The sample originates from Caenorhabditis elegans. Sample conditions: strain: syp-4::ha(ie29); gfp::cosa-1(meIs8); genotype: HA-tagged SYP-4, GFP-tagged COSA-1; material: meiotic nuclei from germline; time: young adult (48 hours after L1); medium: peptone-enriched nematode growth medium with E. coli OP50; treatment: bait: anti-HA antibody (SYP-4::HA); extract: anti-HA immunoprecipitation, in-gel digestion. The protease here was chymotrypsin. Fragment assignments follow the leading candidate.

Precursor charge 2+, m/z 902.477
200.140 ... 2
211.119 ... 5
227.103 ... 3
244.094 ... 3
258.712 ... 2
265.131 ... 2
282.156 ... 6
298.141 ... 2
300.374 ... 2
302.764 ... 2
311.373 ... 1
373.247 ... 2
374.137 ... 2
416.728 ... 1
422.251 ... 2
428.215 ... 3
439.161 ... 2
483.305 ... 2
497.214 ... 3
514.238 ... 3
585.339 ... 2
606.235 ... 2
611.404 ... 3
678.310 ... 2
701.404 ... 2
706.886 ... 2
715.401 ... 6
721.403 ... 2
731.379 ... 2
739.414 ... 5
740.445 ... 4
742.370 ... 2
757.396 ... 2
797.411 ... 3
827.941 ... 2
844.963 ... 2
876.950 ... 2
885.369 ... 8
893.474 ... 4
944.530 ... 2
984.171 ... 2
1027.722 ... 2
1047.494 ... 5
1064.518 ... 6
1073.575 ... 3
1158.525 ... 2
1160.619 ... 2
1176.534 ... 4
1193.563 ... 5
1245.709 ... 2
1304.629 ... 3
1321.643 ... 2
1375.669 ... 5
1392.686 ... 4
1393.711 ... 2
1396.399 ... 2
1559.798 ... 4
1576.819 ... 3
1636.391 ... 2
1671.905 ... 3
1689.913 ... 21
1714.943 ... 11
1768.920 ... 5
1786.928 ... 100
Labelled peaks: 731.38 y7+; 1064.52 y10+; 1193.56 y11+; 1321.64 y12+; 1392.69 y13+; 1576.82 y15+; 483.31 b5+; 611.40 b6+; 740.45 b7+; 944.53 b9+; 1073.58 b10+; 1160.62 b11+; 715.40 b13++; 1671.91 b16+; 514.24 y5-NH3+; 1047.49 y10-NH3+; 1176.53 y11-NH3+; 1304.63 y12-NH3+; 1375.67 y13-NH3+; 1559.80 y15-NH3+; 211.12 b2-NH3+; 282.16 b3-NH3+; 706.89 b13-NH3++; 827.94 b16-NH3++; 893.47 precursor-H2O++
Suggested sequence: ARAIAKEGFESIRQGGN
Confidence: 0.99
Modified residues: none; Theoretical neutral mass: 1802.9387 Da; Intensity explained: 29%; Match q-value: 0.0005; From protein: Chaperonin homolog Hsp-60, mitochondrial (hsp-60, P50140); Protein's organism: Caenorhabditis elegans; Neutral mass: 1802.939 Da; Peptide ends: one end was not made by the enzyme; Order not shown by the fragments: A1-R2, A3-I4, G8-F9, I12-R13, Q14-G16